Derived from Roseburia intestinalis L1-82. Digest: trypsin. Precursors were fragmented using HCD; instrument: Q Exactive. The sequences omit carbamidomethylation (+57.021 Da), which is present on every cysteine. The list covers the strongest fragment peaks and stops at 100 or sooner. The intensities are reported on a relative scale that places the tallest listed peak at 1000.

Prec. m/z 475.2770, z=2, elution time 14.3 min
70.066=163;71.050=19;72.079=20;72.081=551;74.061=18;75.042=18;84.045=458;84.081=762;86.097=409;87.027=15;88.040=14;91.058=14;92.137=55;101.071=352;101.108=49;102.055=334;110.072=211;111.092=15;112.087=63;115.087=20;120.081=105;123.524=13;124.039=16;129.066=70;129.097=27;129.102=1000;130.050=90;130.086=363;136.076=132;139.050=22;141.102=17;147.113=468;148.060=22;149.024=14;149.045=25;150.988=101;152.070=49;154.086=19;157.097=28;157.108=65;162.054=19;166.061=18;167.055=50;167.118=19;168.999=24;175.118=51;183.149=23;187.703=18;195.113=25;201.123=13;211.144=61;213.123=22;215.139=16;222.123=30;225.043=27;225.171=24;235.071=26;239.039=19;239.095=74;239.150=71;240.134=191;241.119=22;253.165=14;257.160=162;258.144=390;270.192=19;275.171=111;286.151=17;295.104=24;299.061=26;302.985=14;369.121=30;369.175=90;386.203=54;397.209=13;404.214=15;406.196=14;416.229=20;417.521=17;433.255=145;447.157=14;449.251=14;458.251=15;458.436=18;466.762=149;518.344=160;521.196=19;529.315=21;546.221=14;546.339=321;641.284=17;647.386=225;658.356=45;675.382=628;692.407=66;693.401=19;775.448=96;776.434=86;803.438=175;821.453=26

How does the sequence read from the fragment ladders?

A neutral mass of 948.539 Da follows from the precursor at m/z 475.2770 with charge 2+.

The y ladder begins at 19.018 (water plus a proton) and is read from the C-terminus:
y1 147.113: +128.095 = K
y2 275.171: +128.058 = Q
y3 404.214: +129.043 = E
Remainder from the last y ion to MH+: 545.33 = a gap (residues unknown)

The b ladder begins at 1.007 (a proton) and is read from the N-terminus:
b2 270.192: +269.185 = maybe L/I + R; order not shown
b3 433.255: +163.063 = Y
b4 546.339: +113.084 = L/I
b5 675.382: +129.043 = E
b6 803.438: +128.056 = Q
From: last b ion; to: whole peptide (MH+ - H2O); difference: 128.10 = K

Result: (269.185 Da)YLEQK, incomplete where a mass is shown. Each L may be isoleucine.

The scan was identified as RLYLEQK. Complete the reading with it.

269.185: RL, 269.185 by calculation
Its calculated mass is 948.539 Da, and the precursor gives 948.539.

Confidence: 0.99
Peak annotations: 84.05 -> imm E-H2O | 84.08 -> imm K-NH3 | 86.10 -> imm L/I | 101.07 -> imm Q | 101.11 -> imm K | 102.06 -> imm E | 112.09 -> imm R-NH3 | 129.10 -> y1-H2O | 130.09 -> y1-NH3 | 136.08 -> imm Y | 147.11 -> y1 | 253.17 -> b2-NH3 | 257.16 -> y2-H2O | 258.14 -> y2-NH3 | 270.19 -> b2 | 275.17 -> y2 | 386.20 -> y3-H2O | 404.21 -> y3 | 406.20 -> YLE internal | 416.23 -> b3-NH3 | 433.26 -> b3 | 466.76 -> precursor-NH3++ | 518.34 -> a4 | 529.32 -> b4-NH3 | 546.34 -> b4 | 647.39 -> a5 | 658.36 -> b5-NH3 | 675.38 -> b5 | 775.45 -> a6 | 803.44 -> b6